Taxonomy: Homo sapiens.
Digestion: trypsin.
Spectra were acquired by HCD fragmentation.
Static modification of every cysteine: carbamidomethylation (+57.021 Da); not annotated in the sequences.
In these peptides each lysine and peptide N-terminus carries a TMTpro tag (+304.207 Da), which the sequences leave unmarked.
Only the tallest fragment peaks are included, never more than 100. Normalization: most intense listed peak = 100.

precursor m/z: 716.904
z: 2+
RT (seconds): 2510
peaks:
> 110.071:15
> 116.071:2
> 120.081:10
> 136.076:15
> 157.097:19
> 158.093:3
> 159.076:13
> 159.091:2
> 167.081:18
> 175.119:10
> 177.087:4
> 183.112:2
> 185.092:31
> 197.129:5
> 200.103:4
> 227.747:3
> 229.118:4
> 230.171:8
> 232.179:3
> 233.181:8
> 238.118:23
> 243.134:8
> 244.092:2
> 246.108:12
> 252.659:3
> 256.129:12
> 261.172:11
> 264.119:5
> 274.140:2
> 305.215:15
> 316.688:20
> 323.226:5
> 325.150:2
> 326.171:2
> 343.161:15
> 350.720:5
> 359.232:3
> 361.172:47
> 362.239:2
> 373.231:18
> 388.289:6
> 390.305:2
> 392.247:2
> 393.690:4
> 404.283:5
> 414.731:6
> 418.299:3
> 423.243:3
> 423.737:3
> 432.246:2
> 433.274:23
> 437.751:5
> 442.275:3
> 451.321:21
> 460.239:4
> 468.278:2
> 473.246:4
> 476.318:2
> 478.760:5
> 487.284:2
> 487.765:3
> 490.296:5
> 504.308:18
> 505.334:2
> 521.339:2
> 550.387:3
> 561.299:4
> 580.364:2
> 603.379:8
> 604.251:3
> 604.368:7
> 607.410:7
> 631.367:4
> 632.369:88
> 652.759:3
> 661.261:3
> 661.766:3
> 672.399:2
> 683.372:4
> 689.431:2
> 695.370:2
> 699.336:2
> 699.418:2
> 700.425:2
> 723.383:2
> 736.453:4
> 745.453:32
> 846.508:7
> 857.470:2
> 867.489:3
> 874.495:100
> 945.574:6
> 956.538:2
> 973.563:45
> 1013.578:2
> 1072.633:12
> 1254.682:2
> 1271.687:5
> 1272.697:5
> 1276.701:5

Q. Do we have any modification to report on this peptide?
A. The answer is no.

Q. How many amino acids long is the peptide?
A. Its length is 11 residues.

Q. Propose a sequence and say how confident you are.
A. QAQIEVVPSAS
P(correct): 0.99

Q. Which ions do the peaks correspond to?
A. internal PS-CO (157.097); y2-H2O (159.076); internal PS-H2O (167.081); y2 (177.087); internal PS (185.092); internal VP (197.129); internal AQ (200.103); internal EV (229.118); internal PSA-H2O (238.118); internal IE (243.134); y3-H2O (246.108); internal PSA (256.129); y3 (264.119); cleaved tag (305.215); y4-H2O (343.161); y4 (361.172); b1 (433.274); y5 (460.239); a2 (476.318); b2-NH3 (487.284); b2 (504.308); a3 (604.368); b3 (632.369); b4 (745.453); b5-NH3 (857.470); b5 (874.495); a6 (945.574); b6-NH3 (956.538); b6 (973.563); b7 (1072.633)

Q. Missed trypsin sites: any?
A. Zero missed sites.

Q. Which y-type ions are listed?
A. y2, y3, y4 and y5.